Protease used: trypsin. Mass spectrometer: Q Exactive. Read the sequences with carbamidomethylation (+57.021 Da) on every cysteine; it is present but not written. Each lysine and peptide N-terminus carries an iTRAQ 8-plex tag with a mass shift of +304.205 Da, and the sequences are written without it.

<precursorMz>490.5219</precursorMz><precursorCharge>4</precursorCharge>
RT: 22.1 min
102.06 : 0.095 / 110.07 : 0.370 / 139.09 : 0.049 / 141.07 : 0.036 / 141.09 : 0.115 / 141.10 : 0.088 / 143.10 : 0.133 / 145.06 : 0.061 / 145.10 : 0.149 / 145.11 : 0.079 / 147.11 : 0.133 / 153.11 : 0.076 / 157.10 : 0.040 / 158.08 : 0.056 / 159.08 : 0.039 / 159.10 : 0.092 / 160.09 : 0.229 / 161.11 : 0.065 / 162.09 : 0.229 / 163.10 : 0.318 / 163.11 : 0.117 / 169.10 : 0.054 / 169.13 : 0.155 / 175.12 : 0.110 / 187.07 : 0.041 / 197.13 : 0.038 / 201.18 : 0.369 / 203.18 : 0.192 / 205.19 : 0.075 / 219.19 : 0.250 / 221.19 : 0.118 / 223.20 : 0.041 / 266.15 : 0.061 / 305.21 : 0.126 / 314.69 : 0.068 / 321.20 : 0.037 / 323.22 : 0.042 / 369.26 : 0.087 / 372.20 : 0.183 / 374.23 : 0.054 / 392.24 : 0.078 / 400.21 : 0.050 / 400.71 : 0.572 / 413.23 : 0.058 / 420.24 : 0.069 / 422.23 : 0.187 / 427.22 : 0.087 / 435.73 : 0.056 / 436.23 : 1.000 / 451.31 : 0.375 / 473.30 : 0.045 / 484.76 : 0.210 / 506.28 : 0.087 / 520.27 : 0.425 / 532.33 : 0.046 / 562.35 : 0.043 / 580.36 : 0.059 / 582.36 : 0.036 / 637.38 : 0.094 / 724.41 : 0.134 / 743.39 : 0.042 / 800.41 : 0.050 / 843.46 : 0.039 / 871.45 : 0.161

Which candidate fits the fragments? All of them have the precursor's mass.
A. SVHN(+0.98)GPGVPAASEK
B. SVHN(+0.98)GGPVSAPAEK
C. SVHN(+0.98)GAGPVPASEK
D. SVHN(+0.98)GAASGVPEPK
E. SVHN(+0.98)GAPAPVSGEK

E
b and y ion matches: 8 for A, 8 for B, 10 for C, 9 for D and 14 for E.

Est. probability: 99%
What each peak is: {"436.23": "b6++", "400.71": "b5++", "520.27": "b8++", "451.31": "y1+", "110.07": "immonium H", "484.76": "b7++", "372.20": "b4++", "871.45": "b6+", "169.13": "int. PV-CO", "724.41": "y4+", "305.21": "intact tag", "102.06": "immonium E", "637.38": "y3+", "141.10": "int. AP-CO", "427.22": "b6-H2O++", "392.24": "b1+", "314.69": "b3++", "266.15": "int. PAP", "145.06": "int. SG", "580.36": "y2+", "169.10": "int. AP", "800.41": "b5+", "473.30": "b2-H2O+", "562.35": "y2-H2O+", "743.39": "b4+", "187.07": "int. GE", "843.46": "a6+", "159.08": "int. GE-CO", "197.13": "int. PV"}